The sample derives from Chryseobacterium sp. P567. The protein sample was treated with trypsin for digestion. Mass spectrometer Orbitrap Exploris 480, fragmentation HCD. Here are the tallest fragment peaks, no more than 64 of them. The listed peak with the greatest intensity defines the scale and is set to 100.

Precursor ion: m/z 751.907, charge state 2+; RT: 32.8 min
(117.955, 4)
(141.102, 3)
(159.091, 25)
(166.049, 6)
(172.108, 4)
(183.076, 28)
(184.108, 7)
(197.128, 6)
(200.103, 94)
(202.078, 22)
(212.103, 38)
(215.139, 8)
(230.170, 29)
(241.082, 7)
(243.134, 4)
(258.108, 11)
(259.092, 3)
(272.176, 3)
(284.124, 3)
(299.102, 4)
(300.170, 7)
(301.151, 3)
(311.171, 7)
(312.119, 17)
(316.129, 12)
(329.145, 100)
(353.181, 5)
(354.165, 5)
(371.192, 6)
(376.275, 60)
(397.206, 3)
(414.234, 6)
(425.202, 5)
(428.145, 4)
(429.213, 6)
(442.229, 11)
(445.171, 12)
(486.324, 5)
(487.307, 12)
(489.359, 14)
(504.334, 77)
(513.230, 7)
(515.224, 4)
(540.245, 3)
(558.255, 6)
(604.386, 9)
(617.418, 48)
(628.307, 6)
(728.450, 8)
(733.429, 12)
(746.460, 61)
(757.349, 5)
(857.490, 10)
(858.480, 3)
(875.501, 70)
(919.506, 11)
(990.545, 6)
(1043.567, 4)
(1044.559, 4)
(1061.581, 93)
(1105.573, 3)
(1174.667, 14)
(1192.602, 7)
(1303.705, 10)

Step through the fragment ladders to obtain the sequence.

Precursor at m/z 751.907 and 2+, hence neutral mass 1501.799 Da.

y series (read from the C-terminus; start 19.018, water plus a proton):
y1 376.275: +357.257 = K(+229.16)
y2 504.334: +128.059 = Q
y3 617.418: +113.084 = L/I
y4 746.460: +129.042 = E
y5 875.501: +129.041 = E
y6 1061.581: +186.080 = W
y7 1174.667: +113.086 = L/I
y8 1303.705: +129.038 = E
Last y -> MH+ (whole peptide): 199.10 = maybe A + Q; order not shown

Starting from a proton (1.007), the b series reads from the N-terminus:
b2 200.103: +199.096 = maybe A + Q; order not shown
b3 329.145: +129.042 = E
b4 442.229: +113.084 = L/I
b5 628.307: +186.078 = W
b6 757.349: +129.042 = E

Sequence with mass gaps: <gap 199.096>ELWEELQK[TMT6plex]. Any L could be I.

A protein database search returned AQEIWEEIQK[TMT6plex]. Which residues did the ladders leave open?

AQ accounts for the 199.096 gap (calc. 199.096).
Peptide mass: 1501.798 Da (calculated).

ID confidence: 0.99
Peaks accounted for:
y1: 376.275
y2: 504.334
y3: 617.418
y4: 746.460
y5: 875.501
y6: 1061.581
y7: 1174.667
y8: 1303.705
b2: 200.103
b3: 329.145
b4: 442.229
b5: 628.307
b6: 757.349
y2-H2O: 486.324
y2-NH3: 487.307
y4-H2O: 728.450
y5-H2O: 857.490
y5-NH3: 858.480
y6-H2O: 1043.567
y6-NH3: 1044.559
b2-NH3: 183.076
b3-NH3: 312.119
b4-NH3: 425.202
a2: 172.108
a3: 301.151
a4: 414.234
internal EI-CO: 215.139
internal EE-H2O: 241.082
internal EI: 243.134
internal QE: 258.108
internal EE: 259.092
internal IW-CO: 272.176
internal IW: 300.170
internal WE: 316.129
internal QEI-H2O: 353.181
internal QEI: 371.192
internal EIW: 429.213
internal WEE: 445.171
internal EIWE: 558.255
immonium W: 159.091
intact tag: 230.170